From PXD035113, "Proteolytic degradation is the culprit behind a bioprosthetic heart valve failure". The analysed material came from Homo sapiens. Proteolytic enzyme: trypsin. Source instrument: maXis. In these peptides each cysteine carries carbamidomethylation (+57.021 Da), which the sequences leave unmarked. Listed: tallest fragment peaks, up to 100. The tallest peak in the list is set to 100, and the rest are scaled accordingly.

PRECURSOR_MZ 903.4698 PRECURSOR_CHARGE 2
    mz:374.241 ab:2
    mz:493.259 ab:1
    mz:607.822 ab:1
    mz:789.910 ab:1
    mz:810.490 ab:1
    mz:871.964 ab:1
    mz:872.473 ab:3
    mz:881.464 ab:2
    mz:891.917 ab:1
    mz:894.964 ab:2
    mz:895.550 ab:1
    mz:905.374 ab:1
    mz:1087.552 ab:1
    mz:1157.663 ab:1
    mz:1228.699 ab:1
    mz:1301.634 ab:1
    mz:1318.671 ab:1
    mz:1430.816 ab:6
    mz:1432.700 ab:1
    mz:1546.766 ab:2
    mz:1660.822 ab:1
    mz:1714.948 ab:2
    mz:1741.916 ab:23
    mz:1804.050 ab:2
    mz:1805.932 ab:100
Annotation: nothing assigned
First choice: no peptide assigned
Precursor neutral mass: 1804.925 Da